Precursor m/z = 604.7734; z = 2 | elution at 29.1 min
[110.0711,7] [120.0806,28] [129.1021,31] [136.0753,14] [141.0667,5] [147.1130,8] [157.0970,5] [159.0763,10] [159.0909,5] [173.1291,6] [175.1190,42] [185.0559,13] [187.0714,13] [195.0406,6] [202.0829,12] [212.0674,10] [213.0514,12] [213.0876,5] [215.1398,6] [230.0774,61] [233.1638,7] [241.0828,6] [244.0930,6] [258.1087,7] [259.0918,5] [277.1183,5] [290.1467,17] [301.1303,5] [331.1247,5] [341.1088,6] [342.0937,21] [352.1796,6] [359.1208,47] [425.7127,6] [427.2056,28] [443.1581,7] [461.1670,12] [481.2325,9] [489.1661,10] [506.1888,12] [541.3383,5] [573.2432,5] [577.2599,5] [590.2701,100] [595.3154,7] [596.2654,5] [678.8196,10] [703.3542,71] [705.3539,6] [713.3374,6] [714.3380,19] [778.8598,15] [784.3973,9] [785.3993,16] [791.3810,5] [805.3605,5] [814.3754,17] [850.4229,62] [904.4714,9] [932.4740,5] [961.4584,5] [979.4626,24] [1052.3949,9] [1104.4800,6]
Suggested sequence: DNEFIYHDR, firm, 99%
Formula: C53H73N15O18
Theoretical neutral mass: 1207.5258 Da
Error: +5.3 ppm
Backbone bonds with an ion: 7 of 8
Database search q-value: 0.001
Precursor neutral mass: 1207.532 Da
Residues whose order the peaks leave open: D1-N2
Ion assignments: imm H 110.07, imm F 120.08, imm Y 136.08, y1 175.12, a2 202.08, b2-H2O 212.07, b2-NH3 213.05, b2 230.08, internal NE 244.09, internal EF 277.12, y2 290.15, internal YH 301.13, a3 331.12, b3-H2O 341.11, b3-NH3 342.09, y5^2+ 352.18, b3 359.12, y6^2+ 425.71, y3 427.21, y7-H2O^2+ 481.23, b4-NH3 489.17, b4 506.19, y4-NH3 573.24, y4 590.27, y5 703.35, y6 850.42, y7-H2O 961.46, y7 979.46

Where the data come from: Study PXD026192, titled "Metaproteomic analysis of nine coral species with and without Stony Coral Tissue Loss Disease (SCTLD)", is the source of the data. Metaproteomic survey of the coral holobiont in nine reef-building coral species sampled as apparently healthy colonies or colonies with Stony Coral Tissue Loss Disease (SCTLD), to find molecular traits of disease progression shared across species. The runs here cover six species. Sample conditions: organism: Pseudodiploria clivosa; material: coral nubbin (tissue with skeleton). Protein digestion was performed with trypsin. For these measurements the instrument was Orbitrap Fusion Lumos.